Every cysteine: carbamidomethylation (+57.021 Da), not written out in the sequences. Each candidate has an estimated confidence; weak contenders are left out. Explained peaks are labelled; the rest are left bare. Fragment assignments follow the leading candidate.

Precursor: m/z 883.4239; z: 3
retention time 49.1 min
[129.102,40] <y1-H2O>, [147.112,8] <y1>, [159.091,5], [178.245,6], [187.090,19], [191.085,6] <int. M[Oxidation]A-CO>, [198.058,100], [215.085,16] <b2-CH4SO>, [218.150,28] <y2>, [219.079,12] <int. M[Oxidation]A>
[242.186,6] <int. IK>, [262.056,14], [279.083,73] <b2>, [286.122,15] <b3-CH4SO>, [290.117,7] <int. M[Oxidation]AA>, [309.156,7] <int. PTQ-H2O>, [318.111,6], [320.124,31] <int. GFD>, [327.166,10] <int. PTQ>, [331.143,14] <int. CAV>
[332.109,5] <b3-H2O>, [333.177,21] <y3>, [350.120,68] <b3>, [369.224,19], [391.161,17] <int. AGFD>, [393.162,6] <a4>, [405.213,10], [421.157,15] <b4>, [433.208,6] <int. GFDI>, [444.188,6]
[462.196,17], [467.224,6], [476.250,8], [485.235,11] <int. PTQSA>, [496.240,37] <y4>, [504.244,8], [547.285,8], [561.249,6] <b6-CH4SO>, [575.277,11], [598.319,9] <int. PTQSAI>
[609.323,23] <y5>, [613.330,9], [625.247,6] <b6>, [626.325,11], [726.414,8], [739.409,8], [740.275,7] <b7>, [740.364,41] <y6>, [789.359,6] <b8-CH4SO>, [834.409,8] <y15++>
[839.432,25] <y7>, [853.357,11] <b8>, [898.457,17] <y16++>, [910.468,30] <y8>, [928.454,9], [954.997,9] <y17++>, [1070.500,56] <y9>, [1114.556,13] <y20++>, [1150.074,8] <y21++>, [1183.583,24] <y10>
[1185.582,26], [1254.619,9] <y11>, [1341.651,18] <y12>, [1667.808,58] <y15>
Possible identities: {"MM[Oxidation]AAGFDIKPTQSAICAVMLYDAK": "moderate", "M[Oxidation]MAAGFDIKPTQSAICAVMLYDAK": "very weak"}
Localization is not certain.
Organism: Prevotella intermedia | Neutral mass: 2647.250 Da

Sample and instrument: organism=Prevotella intermedia ATCC 25611 = DSM 20706. Conditions of this sample: strain: ATCC 25611. The proteins underwent trypsin digestion. Data were collected on Orbitrap Fusion Lumos.